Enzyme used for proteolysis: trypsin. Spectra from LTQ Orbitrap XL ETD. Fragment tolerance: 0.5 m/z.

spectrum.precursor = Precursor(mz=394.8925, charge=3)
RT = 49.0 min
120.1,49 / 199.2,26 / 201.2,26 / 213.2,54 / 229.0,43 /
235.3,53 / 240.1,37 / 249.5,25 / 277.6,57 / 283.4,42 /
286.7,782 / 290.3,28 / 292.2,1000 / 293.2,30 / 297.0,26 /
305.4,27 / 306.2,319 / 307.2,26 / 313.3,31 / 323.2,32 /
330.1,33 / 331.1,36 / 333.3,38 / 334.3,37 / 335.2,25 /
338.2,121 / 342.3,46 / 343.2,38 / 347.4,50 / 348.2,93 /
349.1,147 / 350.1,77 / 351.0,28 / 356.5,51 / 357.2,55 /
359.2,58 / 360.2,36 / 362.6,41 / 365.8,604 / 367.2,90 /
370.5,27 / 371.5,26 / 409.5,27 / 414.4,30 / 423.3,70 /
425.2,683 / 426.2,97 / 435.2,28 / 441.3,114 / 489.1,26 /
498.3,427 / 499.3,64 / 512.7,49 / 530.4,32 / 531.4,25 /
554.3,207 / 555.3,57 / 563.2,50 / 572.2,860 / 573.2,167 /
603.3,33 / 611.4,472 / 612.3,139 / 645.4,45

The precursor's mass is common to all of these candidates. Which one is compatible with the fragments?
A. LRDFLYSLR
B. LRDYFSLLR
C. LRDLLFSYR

It's C: LRDLLFSYR. Matched b and y ions stand at 2 for A, 2 for B and 11 for C.

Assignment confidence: 98%
Peaks accounted for:
| m/z | ion |
|---|---|
| 338.2 | y2 +YR |
| 425.2 | y3 +S |
| 572.2 | y4 +F |
| 286.7 | y4++ |
| 498.3 | b4 |
| 611.4 | b5 +L |
| 306.2 | b5++ |
| 554.3 | y4-H2O |
| 367.2 | b3-H2O |
| 120.1 | imm(F) |
| 426.2 | y3 isotope |
| 499.3 | b4 isotope |
| 573.2 | y4 isotope |
| 612.3 | b5 isotope |